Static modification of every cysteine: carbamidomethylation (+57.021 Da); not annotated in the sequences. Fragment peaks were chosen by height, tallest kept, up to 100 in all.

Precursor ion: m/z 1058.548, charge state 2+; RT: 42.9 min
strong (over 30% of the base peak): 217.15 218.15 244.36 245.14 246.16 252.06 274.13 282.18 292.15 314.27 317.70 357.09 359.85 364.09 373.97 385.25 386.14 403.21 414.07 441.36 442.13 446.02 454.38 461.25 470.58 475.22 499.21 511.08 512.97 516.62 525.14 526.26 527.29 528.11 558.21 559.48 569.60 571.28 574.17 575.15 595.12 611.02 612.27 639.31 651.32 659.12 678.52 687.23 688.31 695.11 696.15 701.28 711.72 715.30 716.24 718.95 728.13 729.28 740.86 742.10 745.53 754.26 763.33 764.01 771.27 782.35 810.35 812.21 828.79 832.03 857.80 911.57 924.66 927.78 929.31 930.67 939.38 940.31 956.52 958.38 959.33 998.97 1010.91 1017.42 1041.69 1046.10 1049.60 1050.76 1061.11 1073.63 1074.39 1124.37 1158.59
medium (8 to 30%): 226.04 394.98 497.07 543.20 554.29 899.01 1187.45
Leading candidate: RIDNSEKDDITAAINELAK
Match confidence: 0.98
Next best: none in contention
PTMs: none
Formula: C88H150N26O34
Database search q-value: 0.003
Species: Bacillus subtilis
Neutral mass: 2115.081 Da
Fragment annotation:
y2	218.15
a3	357.09
b3	385.25
b4	499.21
y5	574.17
y6	687.23
b6	715.30
y9	930.67
b8	958.38
b8 M+1	959.33
prec-H2O^2+	1049.60
y11	1158.59

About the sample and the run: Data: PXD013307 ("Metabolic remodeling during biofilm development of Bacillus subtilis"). The analysed material came from Bacillus subtilis subsp. subtilis NCIB 3610 = ATCC 6051 = DSM 10. Conditions of this sample: strain: NCIB 3610; material: pellicle biofilm cells; time: 28 h. Proteins were cut into peptides with trypsin. Fragmentation mode: HCD. Expect fragment mass errors of up to 0.5 m/z.